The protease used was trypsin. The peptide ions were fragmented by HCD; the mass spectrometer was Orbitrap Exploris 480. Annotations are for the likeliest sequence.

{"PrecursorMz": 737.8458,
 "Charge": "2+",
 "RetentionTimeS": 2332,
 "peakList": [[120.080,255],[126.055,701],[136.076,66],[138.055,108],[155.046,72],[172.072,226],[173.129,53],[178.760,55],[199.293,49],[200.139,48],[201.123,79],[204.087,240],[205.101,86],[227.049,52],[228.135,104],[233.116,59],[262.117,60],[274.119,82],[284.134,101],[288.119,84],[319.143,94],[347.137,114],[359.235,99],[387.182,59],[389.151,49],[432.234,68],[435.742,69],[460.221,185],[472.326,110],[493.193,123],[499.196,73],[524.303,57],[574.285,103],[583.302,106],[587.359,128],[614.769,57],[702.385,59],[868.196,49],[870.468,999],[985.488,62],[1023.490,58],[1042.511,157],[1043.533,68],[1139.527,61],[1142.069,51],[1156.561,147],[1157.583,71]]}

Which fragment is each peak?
[(120.08, "immonium F"), (155.05, "b2-NH3"), (172.07, "b2"), (262.12, "int. NF"), (319.14, "b3"), (359.24, "y3"), (435.74, "y8++"), (472.33, "y4"), (587.36, "y5"), (702.39, "y6"), (870.47, "y8"), (985.49, "y9"), (1042.51, "y10"), (1139.53, "y11-NH3"), (1156.56, "y11")]

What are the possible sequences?
GNFNGDPADDLALR
Conf.: good